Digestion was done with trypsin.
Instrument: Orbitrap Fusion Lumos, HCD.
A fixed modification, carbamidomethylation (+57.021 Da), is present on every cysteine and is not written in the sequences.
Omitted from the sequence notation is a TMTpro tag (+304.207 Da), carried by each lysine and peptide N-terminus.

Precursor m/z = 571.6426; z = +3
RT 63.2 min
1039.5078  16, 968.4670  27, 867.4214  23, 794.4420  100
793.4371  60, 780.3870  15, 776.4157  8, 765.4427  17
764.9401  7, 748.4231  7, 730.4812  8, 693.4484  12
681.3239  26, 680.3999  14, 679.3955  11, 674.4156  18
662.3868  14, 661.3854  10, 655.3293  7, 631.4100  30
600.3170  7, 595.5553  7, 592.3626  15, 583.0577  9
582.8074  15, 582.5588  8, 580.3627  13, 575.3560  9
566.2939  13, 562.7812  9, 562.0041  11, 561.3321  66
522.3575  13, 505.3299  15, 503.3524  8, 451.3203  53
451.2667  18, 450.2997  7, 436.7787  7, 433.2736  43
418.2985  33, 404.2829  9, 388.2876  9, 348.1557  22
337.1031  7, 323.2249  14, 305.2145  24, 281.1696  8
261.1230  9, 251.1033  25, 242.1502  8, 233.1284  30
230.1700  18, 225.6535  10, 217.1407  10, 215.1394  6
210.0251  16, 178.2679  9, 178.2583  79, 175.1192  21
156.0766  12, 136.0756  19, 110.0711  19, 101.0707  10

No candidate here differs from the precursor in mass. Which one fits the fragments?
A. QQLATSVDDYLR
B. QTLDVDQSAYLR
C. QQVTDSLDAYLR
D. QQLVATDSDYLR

The answer is A.

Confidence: 0.99
Peaks accounted for:
175.1192 y1
451.2667 y3
566.2939 y4
681.3239 y5
780.3870 y6
867.4214 y7
968.4670 y8
1039.5078 y9
433.2736 b1
561.3321 b2
674.4156 b3
101.0707 imm(Q)
136.0756 imm(Y)
305.2145 tag ion